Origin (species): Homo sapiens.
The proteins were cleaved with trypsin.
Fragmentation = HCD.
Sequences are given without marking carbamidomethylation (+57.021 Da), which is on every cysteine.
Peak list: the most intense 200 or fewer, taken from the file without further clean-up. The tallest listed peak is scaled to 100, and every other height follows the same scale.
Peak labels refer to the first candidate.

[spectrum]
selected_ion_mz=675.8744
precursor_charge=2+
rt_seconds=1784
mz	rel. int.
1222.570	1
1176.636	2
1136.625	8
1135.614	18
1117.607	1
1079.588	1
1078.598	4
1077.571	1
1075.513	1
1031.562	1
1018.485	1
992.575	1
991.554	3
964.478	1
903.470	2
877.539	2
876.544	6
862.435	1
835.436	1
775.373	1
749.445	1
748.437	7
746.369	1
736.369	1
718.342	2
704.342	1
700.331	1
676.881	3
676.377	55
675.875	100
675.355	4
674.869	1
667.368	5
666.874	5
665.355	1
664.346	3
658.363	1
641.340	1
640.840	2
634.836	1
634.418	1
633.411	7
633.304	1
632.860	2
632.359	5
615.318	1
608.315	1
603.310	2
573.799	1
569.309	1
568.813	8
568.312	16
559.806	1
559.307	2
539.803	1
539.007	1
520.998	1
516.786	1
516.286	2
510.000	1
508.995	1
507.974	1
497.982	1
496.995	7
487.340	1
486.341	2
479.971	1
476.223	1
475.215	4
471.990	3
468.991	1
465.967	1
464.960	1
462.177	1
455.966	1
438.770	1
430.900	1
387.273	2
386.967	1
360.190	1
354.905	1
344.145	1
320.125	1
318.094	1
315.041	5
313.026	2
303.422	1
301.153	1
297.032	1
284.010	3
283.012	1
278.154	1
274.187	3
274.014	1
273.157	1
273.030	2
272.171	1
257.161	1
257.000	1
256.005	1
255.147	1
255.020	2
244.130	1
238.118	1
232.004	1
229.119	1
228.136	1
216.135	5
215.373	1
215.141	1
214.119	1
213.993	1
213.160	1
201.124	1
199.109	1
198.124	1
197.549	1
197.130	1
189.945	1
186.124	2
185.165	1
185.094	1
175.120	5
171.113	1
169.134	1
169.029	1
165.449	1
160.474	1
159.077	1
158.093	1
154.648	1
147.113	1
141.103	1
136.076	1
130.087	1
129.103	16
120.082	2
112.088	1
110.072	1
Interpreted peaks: {"175.120": "y1", "274.187": "y2", "387.273": "y3", "486.341": "y4", "633.411": "y5", "748.437": "y6", "438.770": "y7^2+", "991.554": "y8", "1078.598": "y9", "539.803": "y9^2+", "1135.614": "y10", "568.312": "y10^2+", "632.359": "y11^2+", "216.135": "b2", "273.157": "b3", "360.190": "b4", "475.215": "b5", "603.310": "b6", "718.342": "b7", "964.478": "b9", "1077.571": "b10", "1176.636": "b11", "158.093": "y1-NH3", "257.161": "y2-NH3", "1117.607": "y10-H2O", "559.307": "y10-H2O^2+", "198.124": "b2-H2O", "199.109": "b2-NH3", "255.147": "b3-H2O", "700.331": "b7-H2O", "666.874": "p-H2O^2+", "675.875": "p^2+", "185.165": "internal VI-CO", "186.124": "internal KG", "213.160": "internal VI", "244.130": "internal DK", "112.088": "imm(R-NH3)", "120.082": "imm(F)", "476.223": "b5 iso1", "559.806": "y10-H2O^2+ iso1", "568.813": "y10^2+ iso1", "632.860": "y11^2+ iso1", "634.418": "y5 iso1", "676.377": "p^2+ iso1", "676.881": "p^2+ iso2", "749.445": "y6 iso1", "1136.625": "y10 iso1"}
Sequence: SKGSDKDFVIVR, probability 99%
Precursor mass error: +2.9 ppm; Protein match: S-phase kinase-associated protein 2 (SKP2, Q13309); Position in protein: 72-83; Species: Homo sapiens; Precursor neutral mass: 1349.734 Da; Residues the ladder does not order: none